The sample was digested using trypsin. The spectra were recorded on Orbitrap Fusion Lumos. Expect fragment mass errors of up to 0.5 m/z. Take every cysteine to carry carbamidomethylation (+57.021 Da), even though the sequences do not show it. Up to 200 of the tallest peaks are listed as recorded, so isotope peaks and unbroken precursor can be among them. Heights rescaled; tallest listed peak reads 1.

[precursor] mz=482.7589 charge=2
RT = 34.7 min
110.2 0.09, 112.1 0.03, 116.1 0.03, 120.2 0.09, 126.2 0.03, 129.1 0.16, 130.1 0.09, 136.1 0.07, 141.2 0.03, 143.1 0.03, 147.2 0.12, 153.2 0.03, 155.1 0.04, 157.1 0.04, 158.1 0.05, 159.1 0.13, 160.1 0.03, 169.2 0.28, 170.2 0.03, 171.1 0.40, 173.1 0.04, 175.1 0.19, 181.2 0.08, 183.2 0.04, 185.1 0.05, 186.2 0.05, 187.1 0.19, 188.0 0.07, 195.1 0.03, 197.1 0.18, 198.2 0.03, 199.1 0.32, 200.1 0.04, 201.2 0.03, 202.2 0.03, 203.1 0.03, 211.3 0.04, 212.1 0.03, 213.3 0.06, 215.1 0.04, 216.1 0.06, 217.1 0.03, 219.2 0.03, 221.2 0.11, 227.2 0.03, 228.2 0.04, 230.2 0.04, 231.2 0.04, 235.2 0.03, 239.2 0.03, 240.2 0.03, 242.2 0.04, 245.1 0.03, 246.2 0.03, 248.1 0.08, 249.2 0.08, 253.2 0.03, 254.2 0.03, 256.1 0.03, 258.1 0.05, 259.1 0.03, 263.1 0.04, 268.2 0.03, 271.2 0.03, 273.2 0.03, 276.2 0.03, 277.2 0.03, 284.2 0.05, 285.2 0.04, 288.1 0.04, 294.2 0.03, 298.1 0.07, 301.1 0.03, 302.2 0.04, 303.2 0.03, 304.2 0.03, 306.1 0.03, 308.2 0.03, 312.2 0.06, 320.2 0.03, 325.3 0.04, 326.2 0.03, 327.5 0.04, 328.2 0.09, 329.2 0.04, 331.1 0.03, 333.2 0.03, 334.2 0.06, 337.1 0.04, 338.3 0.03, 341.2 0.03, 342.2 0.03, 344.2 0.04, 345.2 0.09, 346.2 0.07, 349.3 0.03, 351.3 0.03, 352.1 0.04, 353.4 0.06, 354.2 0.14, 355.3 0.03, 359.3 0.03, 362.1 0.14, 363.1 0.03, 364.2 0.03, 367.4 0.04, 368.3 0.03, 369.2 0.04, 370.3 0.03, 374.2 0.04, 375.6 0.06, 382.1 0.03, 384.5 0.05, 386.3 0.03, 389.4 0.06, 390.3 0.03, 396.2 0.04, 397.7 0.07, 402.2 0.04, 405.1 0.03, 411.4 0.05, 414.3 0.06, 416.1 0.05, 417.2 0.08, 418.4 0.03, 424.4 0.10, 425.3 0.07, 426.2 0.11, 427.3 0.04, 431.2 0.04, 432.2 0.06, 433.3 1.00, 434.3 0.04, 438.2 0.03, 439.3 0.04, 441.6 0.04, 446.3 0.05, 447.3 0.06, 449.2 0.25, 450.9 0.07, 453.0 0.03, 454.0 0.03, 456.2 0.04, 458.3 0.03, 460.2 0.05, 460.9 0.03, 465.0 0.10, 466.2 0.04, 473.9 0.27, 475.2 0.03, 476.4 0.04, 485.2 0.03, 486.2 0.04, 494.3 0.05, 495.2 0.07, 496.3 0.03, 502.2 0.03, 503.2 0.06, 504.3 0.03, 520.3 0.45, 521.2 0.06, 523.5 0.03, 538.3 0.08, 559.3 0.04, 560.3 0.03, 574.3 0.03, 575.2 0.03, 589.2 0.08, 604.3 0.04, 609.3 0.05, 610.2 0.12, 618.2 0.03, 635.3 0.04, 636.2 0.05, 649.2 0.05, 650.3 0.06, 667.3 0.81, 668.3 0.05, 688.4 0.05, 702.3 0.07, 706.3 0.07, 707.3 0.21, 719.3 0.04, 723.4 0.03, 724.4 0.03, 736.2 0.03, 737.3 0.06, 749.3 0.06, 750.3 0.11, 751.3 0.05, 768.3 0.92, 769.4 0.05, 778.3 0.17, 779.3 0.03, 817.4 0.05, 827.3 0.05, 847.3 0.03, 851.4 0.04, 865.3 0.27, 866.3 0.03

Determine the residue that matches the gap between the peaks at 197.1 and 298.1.
The spacing of 101.0 matches threonine (T), whose residue mass is 101.0.

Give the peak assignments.
y1 +K 147.2, y2 +T 248.1, y3 +N 362.1, y4 +S 449.2, y5 +A 520.3, y6 +F 667.3, y7 +T 768.3, y8 +P 865.3, y8(2+) 433.3, b2 +VP 197.1, b3 +T 298.1, y1-18 129.1, y3-17 345.2, y8-18(2+) 424.4, a2 169.2, parent-18(2+) 473.9, immonium F 120.2, y3 iso1 363.1, y5 iso1 521.2, y6 iso1 668.3, y7 iso1 769.4, y8 iso1 866.3

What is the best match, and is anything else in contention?
VPTFASNTK (confidence 0.99)